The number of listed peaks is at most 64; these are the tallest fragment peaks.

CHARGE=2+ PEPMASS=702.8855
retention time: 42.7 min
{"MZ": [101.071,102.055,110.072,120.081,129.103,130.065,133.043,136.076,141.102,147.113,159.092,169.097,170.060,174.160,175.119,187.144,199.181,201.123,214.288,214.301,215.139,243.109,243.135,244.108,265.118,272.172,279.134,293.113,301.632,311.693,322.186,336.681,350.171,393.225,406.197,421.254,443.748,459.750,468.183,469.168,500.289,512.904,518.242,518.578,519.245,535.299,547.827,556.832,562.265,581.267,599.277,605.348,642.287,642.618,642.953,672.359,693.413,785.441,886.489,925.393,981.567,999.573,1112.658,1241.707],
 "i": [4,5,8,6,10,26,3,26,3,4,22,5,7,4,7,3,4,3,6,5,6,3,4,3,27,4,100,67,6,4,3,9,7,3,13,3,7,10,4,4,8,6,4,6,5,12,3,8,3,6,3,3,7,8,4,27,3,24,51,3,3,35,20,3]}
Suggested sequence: YEILTLHNVFR - very strong
Precursor mass error: +0.2 ppm | Precursor neutral mass: 1403.756 Da | Order not fixed by the main ion series: none
Peak identities:
immonium E: 102.055
immonium H: 110.072
immonium F: 120.081
immonium Y: 136.076
y1: 175.119
int. LT-CO: 187.144
int. LT: 215.139
int. EI: 243.135
a2: 265.118
b2: 293.113
y2: 322.186
y5 2+: 336.681
y6 2+: 393.225
b3: 406.197
y3: 421.254
y7 2+: 443.748
y8 2+: 500.289
y4: 535.299
y9-H2O 2+: 547.827
y9 2+: 556.832
y5: 672.359
y6: 785.441
y7: 886.489
y8-H2O: 981.567
y8: 999.573
y9: 1112.658
y10: 1241.707

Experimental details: Sample origin: Xenopus laevis. Sample conditions: material: calvaria bone (frontoparietal); time: stage NF60 (metamorphic tadpole). The peptides result from digestion with trypsin. Tandem mass spectra were obtained on Q Exactive HF-X by means of HCD fragmentation.